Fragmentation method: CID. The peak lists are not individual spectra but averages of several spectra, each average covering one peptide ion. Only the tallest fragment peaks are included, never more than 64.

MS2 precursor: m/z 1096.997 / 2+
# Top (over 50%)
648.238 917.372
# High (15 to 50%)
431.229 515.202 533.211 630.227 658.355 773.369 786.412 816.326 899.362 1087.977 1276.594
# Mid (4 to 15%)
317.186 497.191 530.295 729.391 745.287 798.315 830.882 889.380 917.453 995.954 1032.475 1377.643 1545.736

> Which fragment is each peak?
317.186 y(3) | 431.229 y(4) | 530.295 y(5) | 658.355 y(7) | 729.391 y(8) | 786.412 y(9) | 917.453 y(10) | 1032.475 y(11) | 1276.594 y(13) | 1377.643 y(14) | 1545.736 y(16) | 773.369 y(16)++ | 830.882 y(17)++ | 995.954 y(21)++ | 533.211 b(6) | 648.238 b(7) | 745.287 b(8) | 816.326 b(9) | 917.372 b(10) | 515.202 b(6)-H2O | 630.227 b(7)-H2O | 798.315 b(9)-H2O | 899.362 b(10)-H2O | 889.380 a(10) | 1087.977 p-H2O++

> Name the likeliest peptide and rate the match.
{"SDSGSVDPATPFDMGAGAVNAAR": "99%"}

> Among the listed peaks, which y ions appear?
y3, y4, y5, y7, y8, y9, y10, y11, y13, y14, y16, y17 and y21.

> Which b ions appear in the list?
b6, b7, b8, b9 and b10.